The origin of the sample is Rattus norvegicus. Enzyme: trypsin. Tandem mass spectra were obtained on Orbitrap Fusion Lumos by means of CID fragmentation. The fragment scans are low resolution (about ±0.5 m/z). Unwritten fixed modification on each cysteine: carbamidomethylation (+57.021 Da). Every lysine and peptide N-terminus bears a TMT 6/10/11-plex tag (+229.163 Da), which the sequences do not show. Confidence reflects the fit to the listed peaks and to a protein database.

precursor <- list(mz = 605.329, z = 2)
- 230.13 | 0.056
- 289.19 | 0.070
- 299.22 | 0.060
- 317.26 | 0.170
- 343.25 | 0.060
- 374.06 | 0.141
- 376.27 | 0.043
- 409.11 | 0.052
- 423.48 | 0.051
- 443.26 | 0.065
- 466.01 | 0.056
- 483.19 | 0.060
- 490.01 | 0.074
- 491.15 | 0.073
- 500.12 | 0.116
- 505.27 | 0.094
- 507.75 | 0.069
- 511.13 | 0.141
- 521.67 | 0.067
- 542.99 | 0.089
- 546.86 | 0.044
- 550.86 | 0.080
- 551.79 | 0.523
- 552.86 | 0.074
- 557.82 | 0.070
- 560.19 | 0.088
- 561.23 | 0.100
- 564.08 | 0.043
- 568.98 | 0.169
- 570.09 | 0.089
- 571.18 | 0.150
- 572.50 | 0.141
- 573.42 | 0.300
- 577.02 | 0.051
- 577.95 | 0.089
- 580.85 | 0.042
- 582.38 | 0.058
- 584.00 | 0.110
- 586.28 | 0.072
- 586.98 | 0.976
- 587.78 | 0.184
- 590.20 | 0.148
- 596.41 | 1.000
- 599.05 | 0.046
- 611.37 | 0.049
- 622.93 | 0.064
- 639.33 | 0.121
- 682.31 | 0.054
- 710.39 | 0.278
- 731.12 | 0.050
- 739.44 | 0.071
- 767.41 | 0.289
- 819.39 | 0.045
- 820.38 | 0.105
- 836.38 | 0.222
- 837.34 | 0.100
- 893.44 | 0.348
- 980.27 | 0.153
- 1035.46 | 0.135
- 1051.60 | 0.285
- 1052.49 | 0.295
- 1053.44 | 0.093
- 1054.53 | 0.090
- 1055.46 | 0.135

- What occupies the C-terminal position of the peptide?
  R (arginine).

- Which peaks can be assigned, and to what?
  precursor-H2O^2 (596.41); y10 (893.44); b7 (767.41); b6 (710.39); y9 (836.38); b1 (317.26); y6 (571.18); b2 (374.06); b10 (1035.46); b5 (639.33); y5 (500.12); y9 13C (837.34); y5-NH3 (483.19); a5 (611.37); y9-NH3 (819.39)

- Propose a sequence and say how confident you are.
  SGPPAAGPGNR
Probability: 99%

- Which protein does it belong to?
  T-complex protein 1 subunit delta (Cct4, Q7TPB1), residues 9 to 19.